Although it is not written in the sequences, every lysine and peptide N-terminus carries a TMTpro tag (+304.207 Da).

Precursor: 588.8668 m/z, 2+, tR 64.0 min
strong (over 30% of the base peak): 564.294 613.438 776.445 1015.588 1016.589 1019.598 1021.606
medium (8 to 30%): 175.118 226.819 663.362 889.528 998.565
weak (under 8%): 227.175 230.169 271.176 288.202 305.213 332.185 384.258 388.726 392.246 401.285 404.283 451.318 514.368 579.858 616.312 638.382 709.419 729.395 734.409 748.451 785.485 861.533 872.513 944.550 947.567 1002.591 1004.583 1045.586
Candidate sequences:
1) SGDVLLIR | firm, 99%
Theoretical neutral mass: 1175.7199 Da
Precursor error: -0.7 ppm
Bond coverage: 6 of 7
Observed mass: 1175.719 Da
Order not fixed by the main ion series: G2-D3
Peaks accounted for:
m/z 175.12: y1 +R
m/z 288.20: y2 +I
m/z 401.29: y3 +L
m/z 514.37: y4 +L
m/z 613.44: y5 +V
m/z 785.49: y7 +GD
m/z 392.25: b1 +S
m/z 564.29: b3 +GD
m/z 663.36: b4 +V
m/z 776.45: b5 +L
m/z 889.53: b6 +L
m/z 271.18: y2-NH3
m/z 384.26: y3-NH3
m/z 748.45: a5
m/z 861.53: a6
m/z 579.86: p-H2O++
m/z 305.21: whole tag

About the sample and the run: The sample was prepared from Bdellovibrio bacteriovorus HD100. Sample details: strain: HD100 and K-12 MG1655; material: cell pellet; genotype: wild type; medium: Ca/HEPES buffer. Proteolysis: trypsin. Acquisition instrument: Orbitrap Fusion Lumos.